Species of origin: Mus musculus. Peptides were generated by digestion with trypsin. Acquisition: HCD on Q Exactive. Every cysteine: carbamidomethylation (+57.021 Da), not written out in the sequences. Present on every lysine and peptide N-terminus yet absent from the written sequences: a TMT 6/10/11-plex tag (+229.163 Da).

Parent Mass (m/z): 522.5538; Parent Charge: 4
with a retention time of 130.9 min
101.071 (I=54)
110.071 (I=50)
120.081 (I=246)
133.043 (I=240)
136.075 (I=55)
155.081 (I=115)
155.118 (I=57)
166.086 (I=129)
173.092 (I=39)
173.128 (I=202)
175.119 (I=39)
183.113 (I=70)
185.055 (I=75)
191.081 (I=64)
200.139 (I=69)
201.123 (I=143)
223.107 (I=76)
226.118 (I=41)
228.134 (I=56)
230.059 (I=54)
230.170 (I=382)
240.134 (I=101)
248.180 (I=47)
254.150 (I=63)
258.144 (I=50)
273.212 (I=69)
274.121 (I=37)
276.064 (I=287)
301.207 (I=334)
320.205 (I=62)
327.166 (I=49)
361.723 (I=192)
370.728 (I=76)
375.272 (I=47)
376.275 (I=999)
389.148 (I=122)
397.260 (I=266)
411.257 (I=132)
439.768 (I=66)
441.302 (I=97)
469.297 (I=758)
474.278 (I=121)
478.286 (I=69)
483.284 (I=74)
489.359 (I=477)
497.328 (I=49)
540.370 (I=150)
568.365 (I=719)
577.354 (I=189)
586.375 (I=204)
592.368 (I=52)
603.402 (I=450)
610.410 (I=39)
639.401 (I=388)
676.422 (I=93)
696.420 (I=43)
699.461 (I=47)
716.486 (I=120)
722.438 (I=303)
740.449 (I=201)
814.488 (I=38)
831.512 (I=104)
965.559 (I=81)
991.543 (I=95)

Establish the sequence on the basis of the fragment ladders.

The precursor sits at m/z 522.5538 with charge 4+, so the neutral mass is 2086.186 Da.

y ions, from the C-terminus, starting at water plus a proton (19.018):
y1 376.275: +357.257 = K(+229.16)
y2 489.359: +113.084 = L/I
y3 603.402: +114.043 = N
y4 716.486: +113.084 = L/I
y5 831.512: +115.026 = D
y6 991.543: +160.031 = C(+57.02)
How far from the last y ion to MH+? 1095.65 = residues not identified by this step

From a start of one proton (1.007), the b ions read from the N-terminal end:
b1 301.207: +300.200 = A with the terminal +229.16
b3 469.297: +168.090 = maybe A + P; order not shown
b4 568.365: +99.068 = V
b5 639.401: +71.036 = A
b6 740.449: +101.048 = T

The complement of y 991.543 lies 356.21 from b 740.449: residues not identified by this step

These steps get as far as A{168.090}VAT{356.21}CDLNLK, leaving the gaps open. Leu and Ile weigh the same, so both are written L.

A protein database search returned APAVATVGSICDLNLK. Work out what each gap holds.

Gap 168.090 -> PA (168.090)
Gap 356.21 -> VGSI (356.206)
Peptide mass: 2086.186 Da (calculated).

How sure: almost certain
Ions assigned: 376.275 -> y1; 489.359 -> y2; 603.402 -> y3; 716.486 -> y4; 831.512 -> y5; 991.543 -> y6; 301.207 -> b1; 469.297 -> b3; 568.365 -> b4; 639.401 -> b5; 740.449 -> b6; 586.375 -> y3-NH3; 699.461 -> y4-NH3; 814.488 -> y5-NH3; 722.438 -> b6-H2O; 965.559 -> b9-H2O; 273.212 -> a1; 441.302 -> a3; 540.370 -> a4; 155.081 -> int AT-H2O; 173.092 -> int AT; 173.128 -> int TV-CO; 183.113 -> int TV-H2O; 200.139 -> int LN-CO; 201.123 -> int TV; 228.134 -> int LN; 240.134 -> int TVG-H2O; 258.144 -> int TVG; 274.121 -> int IC; 276.064 -> int CD; 389.148 -> int ICD; 133.043 -> imm(C(cam)); 230.170 -> cleaved tag